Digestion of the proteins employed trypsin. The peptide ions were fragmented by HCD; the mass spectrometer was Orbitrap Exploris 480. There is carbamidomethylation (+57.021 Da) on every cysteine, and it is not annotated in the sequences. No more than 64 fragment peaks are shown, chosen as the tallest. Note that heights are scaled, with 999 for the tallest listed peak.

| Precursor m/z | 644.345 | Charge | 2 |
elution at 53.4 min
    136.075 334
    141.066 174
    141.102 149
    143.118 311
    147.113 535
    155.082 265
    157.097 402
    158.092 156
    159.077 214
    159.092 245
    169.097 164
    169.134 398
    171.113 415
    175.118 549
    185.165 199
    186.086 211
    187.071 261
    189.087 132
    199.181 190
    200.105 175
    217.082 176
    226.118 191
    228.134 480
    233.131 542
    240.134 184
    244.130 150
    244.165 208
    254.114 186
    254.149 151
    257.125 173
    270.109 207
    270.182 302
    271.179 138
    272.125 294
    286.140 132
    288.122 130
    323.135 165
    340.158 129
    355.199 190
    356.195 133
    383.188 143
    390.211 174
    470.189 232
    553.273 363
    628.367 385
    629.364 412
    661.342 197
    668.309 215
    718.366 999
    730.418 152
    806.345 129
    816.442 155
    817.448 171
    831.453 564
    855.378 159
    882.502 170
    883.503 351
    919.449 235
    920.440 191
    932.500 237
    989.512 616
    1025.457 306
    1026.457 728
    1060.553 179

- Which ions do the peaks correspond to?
  * 175.12 = y(1)
* 661.34 = y(6)
* 718.37 = y(7)
* 831.45 = y(8)
* 932.50 = y(9)
* 989.51 = y(10)
* 1060.55 = y(11)
* 157.10 = b(2)
* 228.13 = b(3)
* 356.20 = b(5)
* 158.09 = y(1)-NH3
* 257.13 = int(GAAG)

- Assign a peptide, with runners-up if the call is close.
  VGAAGTIGMNAVAR, 99%